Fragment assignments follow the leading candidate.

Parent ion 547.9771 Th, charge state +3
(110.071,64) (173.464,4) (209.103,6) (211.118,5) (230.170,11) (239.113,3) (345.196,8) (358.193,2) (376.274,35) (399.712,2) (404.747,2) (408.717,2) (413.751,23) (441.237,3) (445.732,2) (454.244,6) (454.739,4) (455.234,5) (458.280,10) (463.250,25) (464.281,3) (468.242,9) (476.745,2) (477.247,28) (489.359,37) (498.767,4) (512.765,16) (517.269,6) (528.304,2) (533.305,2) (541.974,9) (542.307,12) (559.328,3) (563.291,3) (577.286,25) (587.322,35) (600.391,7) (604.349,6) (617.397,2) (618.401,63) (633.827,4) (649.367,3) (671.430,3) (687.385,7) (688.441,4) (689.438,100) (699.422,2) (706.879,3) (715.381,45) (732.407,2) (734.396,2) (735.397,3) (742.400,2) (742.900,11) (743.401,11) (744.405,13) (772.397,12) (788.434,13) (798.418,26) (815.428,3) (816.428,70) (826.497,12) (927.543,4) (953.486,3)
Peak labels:
m/z 376.274: y1+ +K(+229.16)
m/z 489.359: y2+ +I
m/z 618.401: y3+ +E
m/z 689.438: y4+ +A
m/z 826.497: y5+ +H
m/z 413.751: y5++
m/z 927.543: y6+ +T
m/z 528.304: y7++ +Q
m/z 649.367: y9++ +LE
m/z 345.196: b1+ +(+229.16)-D
m/z 458.280: b2+ +L
m/z 587.322: b3+ +E
m/z 715.381: b4+ +Q
m/z 816.428: b5+ +T
m/z 953.486: b6+ +H
m/z 477.247: b6++
m/z 512.765: b7++ +A
m/z 577.286: b8++ +E
m/z 633.827: b9++ +I
m/z 600.391: y3-H2O+
m/z 671.430: y4-H2O+
m/z 404.747: y5-H2O++
m/z 798.418: b5-H2O+
m/z 468.242: b6-H2O++
m/z 559.328: a3+
m/z 687.385: a4+
m/z 788.434: a5+
m/z 541.974: parent-H2O+++
m/z 542.307: parent-NH3+++
m/z 209.103: int. HA
m/z 211.118: int. TH-CO
m/z 239.113: int. TH
m/z 110.071: immonium H
m/z 230.170: intact tag
Best hit: (+229.16)-DLEQTHAEIK(+229.16)
Probability correct: 0.99
Next best: n/a
Mods: a TMT 6/10/11-plex tag on the N-terminus and a TMT 6/10/11-plex tag on K10 | Monoisotopic mass: 1640.9139 Da | Explained intensity: 82% | Species: Chaetomium thermophilum | Order not fixed by the main ion series: none

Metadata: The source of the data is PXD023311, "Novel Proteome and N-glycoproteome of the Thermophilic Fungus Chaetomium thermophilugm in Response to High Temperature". The origin of the sample is Thermochaetoides thermophila. Recorded for this sample: strain: CGMCC 3.17990; material: mycelium; medium: CCM medium; time: 3 days growth; temperature: 30, 50 and 55 °C mixed in one TMT set; fraction: 6. Proteolysis: trypsin. Precursors were fragmented using HCD; instrument: Q Exactive Plus.